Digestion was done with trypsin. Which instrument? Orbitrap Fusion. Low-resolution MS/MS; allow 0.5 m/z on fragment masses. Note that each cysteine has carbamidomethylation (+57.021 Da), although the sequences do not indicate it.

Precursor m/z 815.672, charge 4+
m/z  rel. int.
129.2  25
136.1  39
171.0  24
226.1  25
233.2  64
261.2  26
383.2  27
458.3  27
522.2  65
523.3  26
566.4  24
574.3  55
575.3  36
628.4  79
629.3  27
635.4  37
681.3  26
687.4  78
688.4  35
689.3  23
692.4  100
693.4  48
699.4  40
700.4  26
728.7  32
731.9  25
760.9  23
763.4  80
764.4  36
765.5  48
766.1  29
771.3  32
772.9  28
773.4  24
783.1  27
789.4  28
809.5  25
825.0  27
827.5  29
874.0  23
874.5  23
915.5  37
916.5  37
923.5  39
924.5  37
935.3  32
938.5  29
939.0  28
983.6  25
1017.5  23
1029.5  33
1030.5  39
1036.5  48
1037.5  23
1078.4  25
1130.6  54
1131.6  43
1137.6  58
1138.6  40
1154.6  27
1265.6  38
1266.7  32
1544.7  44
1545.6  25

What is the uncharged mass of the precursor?
A neutral mass of 3258.659 Da follows from (m/z − 1.00728) × 4.

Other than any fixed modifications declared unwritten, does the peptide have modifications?
Yes, oxidation on M27.

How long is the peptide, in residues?
Length: 29 residues.

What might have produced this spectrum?
RPALQDLELTKPVDAVEYDTNQAGISM(+15.99)LR (prob. 0.99)

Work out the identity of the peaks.
136.1: imm(Y), 226.1: a2, 522.2: y4, 523.3: y4 isotope, 566.4: b5, 635.4: y5, 681.3: b6, 692.4: y6, 693.4: y6 isotope, 731.9: b13++, 763.4: y7, 764.4: y7 isotope, 789.4: b14++, 874.0: b16++, 923.5: b8, 938.5: b17++, 1036.5: b9, 1037.5: b9 isotope, 1137.6: b10, 1138.6: b10 isotope, 1265.6: b11, 1266.7: b11 isotope

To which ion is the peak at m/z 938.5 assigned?
The m/z 938.5 peak is b17++, meaning the first 17 residues (RPALQDLELTKPVDAVE), charge 2+.

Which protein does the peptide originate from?
aspartate kinase (Tery_0087, Q11A81), residues 247 to 275.

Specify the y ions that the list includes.
y4, y5, y6 and y7.